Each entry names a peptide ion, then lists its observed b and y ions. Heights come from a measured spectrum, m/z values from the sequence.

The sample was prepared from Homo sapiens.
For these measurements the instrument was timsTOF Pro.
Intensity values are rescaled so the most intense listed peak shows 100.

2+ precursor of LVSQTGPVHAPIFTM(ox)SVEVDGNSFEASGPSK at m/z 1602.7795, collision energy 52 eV
[
1. 388.2191   92 = y4
2. 546.2882   41 = y6
3. 675.3308   16 = y7
4. 782.4407   100 = b8
5. 990.5367   46 = b10
6. 1080.4956   54 = y11
]

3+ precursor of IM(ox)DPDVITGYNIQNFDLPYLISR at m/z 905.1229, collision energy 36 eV
[
1. 262.1510   47 = y2
2. 375.2350   34 = y3
3. 376.1537   52 = b3
4. 488.3191   42 = y4
5. 651.3824   46 = y5
6. 683.3617   66 = y11^2
7. 687.3018   50 = b6
8. 748.4352   100 = y6
9. 796.9252   44 = y13^2
10. 800.3859   44 = b7
11. 861.5193   30 = y7
12. 901.4335   7 = b8
13. 957.4915   38 = y16^2
14. 958.4550   26 = b9
15. 976.5462   32 = y8
16. 1014.0334   28 = y17^2
17. 1121.5183   9 = b10
18. 1123.6146   19 = y9
19. 1169.6075   47 = y20^2
20. 1227.1210   9 = y21^2
21. 1235.5613   59 = b11
22. 1237.6576   16 = y10
23. 1348.6454   62 = b12
24. 1365.7162   8 = y11
25. 1478.8002   20 = y12
]

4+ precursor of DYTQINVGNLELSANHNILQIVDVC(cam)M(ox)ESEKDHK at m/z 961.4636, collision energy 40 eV
[
1. 279.0975   83 = b2
2. 284.1717   100 = y2
3. 380.1452   74 = b3
4. 399.1987   50 = y3
5. 508.2038   46 = b4
6. 590.2421   69 = y9^2
7. 621.2878   62 = b5
8. 639.7763   51 = y10^2
9. 743.3682   41 = y6
10. 834.3992   48 = b7
11. 872.4108   59 = y7
12. 891.4207   43 = b8
13. 1005.4636   11 = b9
14. 1037.5009   25 = y17^2
15. 1106.0303   36 = y18^2
16. 1163.0518   23 = y19^2
17. 1198.5703   45 = y20^2
18. 1242.0863   55 = y21^2
19. 1419.6917   10 = y24^2
]

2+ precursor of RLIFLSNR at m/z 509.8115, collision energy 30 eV
[
1. 270.1924   38 = b2
2. 376.1939   34 = y3
3. 383.2765   37 = b3
4. 489.2780   41 = y4
5. 530.3449   100 = b4
6. 636.3464   69 = y5
7. 643.4290   50 = b5
8. 730.4610   68 = b6
9. 749.4304   41 = y6
10. 844.5040   14 = b7
11. 862.5145   51 = y7
]

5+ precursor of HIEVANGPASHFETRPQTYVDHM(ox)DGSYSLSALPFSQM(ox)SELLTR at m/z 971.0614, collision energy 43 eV
[
1. 251.1503   45 = b2
2. 276.1666   58 = y2
3. 380.1928   38 = b3
4. 389.2507   39 = y3
5. 433.2260   39 = y7^2
6. 479.2613   19 = b4
7. 488.7460   53 = b10^2
8. 497.2553   8 = y8^2
9. 502.3347   51 = y4
10. 540.7713   71 = y9^2
11. 557.2755   56 = b11^2
12. 614.3055   83 = y10^2
13. 631.3774   38 = y5
14. 662.8319   100 = y11^2
15. 664.3413   18 = b6
16. 695.3309   86 = b13^2
17. 718.4094   21 = y6
18. 719.3740   77 = y12^2
19. 721.3628   45 = b7
20. 823.9053   64 = b15^2
21. 854.9506   36 = y15^2
22. 865.4448   22 = y7
23. 889.4526   13 = b9
24. 993.5034   33 = y8
25. 1080.5354   26 = y9
26. 1109.5385   9 = y20^2
27. 1175.5642   72 = b21^2
28. 1227.6038   9 = y10
29. 1324.6566   57 = y11
30. 1437.7406   19 = y12
31. 1672.2573   8 = b30^2
]

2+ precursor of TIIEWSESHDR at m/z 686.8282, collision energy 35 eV
[
1. 215.1390   66 = b2
2. 290.1459   22 = y2
3. 457.2657   21 = b4
4. 643.2794   87 = y5
5. 643.3450   56 = b5
6. 730.3115   100 = y6
7. 916.3907   43 = y7
8. 1045.4333   22 = y8
9. 1158.5175   41 = y9
]

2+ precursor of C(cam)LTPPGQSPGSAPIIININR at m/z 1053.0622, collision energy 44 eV
[
1. 274.1220   60 = b2
2. 375.1697   45 = b3
3. 516.2889   64 = y4
4. 626.2966   66 = b6
5. 629.3729   8 = y5
6. 742.4570   20 = y6
7. 754.3552   100 = b7
8. 841.3873   24 = b8
9. 952.5938   21 = y8
10. 995.4615   39 = b10
11. 1023.6309   19 = y9
12. 1264.7372   9 = y12
13. 1351.7692   8 = y13
]

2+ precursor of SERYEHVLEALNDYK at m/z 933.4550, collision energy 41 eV
[
1. 310.1761   100 = y2
2. 373.1830   83 = b3
3. 425.2031   100 = y3
4. 536.2463   37 = b4
5. 539.2460   31 = y4
6. 652.3301   51 = y5
7. 665.2889   63 = b5
8. 723.3672   49 = y6
9. 802.3478   78 = b6
10. 852.4098   65 = y7
11. 901.4163   79 = b7
12. 965.4938   29 = y8
13. 1014.5003   44 = b8
14. 1143.5430   34 = b9
15. 1441.7070   15 = b12
16. 1493.7271   42 = y12
]

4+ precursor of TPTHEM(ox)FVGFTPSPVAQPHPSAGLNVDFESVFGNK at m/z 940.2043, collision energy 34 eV
[
1. 318.1772   53 = y3
2. 430.6840   50 = b7^2
3. 464.2322   17 = y8^2
4. 465.2456   53 = y4
5. 480.2182   57 = b8^2
6. 508.7289   41 = b9^2
7. 521.7457   54 = y9^2
8. 566.2569   28 = b5
9. 582.2631   37 = b10^2
10. 628.3013   17 = y11^2
11. 632.7870   100 = b11^2
12. 681.3134   46 = b12^2
13. 713.2923   31 = b6
14. 724.8294   65 = b13^2
15. 780.3887   40 = y7
16. 822.8900   37 = b15^2
17. 840.9150   37 = y16^2
18. 858.4085   27 = b16^2
19. 860.3607   20 = b7
20. 927.4570   31 = y8
21. 957.9709   54 = y18^2
22. 959.4291   30 = b8
23. 1016.4506   31 = b9
24. 1022.0002   46 = y19^2
25. 1042.4840   28 = y9
26. 1057.5187   41 = y20^2
27. 1155.5793   32 = y22^2
28. 1163.5190   43 = b10
29. 1167.0546   22 = b22^2
30. 1199.0953   31 = y23^2
31. 1247.6217   49 = y24^2
32. 1264.5667   19 = b11
33. 1298.1455   41 = y25^2
34. 1400.1904   38 = y27^2
]